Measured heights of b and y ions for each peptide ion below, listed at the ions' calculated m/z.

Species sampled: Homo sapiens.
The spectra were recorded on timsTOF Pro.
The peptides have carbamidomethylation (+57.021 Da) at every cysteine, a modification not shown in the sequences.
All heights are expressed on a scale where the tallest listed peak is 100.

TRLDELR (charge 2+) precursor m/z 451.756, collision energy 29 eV
{258.156, 12} = b2+, {288.203, 45} = y2+,
{371.240, 14} = b3+, {417.246, 49} = y3+,
{486.267, 65} = b4+, {532.273, 75} = y4+,
{615.310, 100} = b5+, {645.357, 42} = y5+,
{728.394, 18} = b6+, {801.458, 22} = y6+

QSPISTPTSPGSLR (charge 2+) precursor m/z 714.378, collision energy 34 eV
{288.203, 100} = y2+, {313.151, 38} = b3+,
{375.235, 56} = y3+, {426.235, 33} = b4+,
{529.309, 72} = y5+, {614.314, 41} = b6+,
{717.389, 62} = y7+, {814.442, 94} = y8+,
{915.489, 44} = y9+, {1002.521, 60} = y10+,
{1212.658, 45} = y12+

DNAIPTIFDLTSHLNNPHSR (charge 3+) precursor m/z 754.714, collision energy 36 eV
{230.077, 58} = b2+, {262.151, 40} = y2+,
{301.114, 97} = b3+, {399.210, 13} = y3+,
{414.198, 90} = b4+, {496.263, 49} = y4+,
{581.789, 11} = y10++, {610.306, 21} = y5+,
{638.331, 26} = y11++, {695.845, 26} = y12++,
{724.349, 24} = y6+, {725.383, 24} = b7+,
{769.379, 40} = y13++, {769.896, 28} = b14++,
{825.921, 31} = y14++, {826.918, 22} = b15++,
{837.433, 9} = y7+, {872.451, 21} = b8+,
{876.445, 25} = y15++, {924.971, 100} = y16++,
{974.492, 9} = y8+, {981.513, 32} = y17++,
{987.478, 23} = b9+, {1017.032, 16} = y18++,
{1044.511, 10} = b19++, {1061.524, 16} = y9+,
{1162.571, 13} = y10+, {1275.655, 5} = y11+,
{1390.682, 22} = y12+, {1538.785, 17} = b14+

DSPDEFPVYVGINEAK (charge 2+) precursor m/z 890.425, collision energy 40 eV
{347.193, 13} = y3+, {415.146, 26} = b4+,
{461.235, 24} = y4+, {544.189, 59} = b5+,
{574.320, 18} = y5+, {631.341, 50} = y6+,
{691.257, 100} = b6+, {730.409, 25} = y7+,
{788.310, 5} = b7+, {887.378, 4} = b8+,
{893.473, 39} = y8+, {992.541, 10} = y9+,
{1050.442, 12} = b9+, {1089.594, 26} = y10+,
{1149.510, 18} = b10+, {1236.662, 28} = y11+,
{1480.732, 10} = y13+, {1577.785, 9} = y14+

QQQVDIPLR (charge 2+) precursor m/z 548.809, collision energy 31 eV
{257.124, 15} = b2+, {288.203, 14} = y2+,
{385.183, 10} = b3+, {385.256, 71} = y3+,
{484.251, 5} = b4+, {498.340, 100} = y4+,
{599.278, 9} = b5+, {613.367, 35} = y5+,
{712.435, 52} = y6+, {809.415, 3} = b7+,
{840.494, 42} = y7+, {968.552, 3} = y8+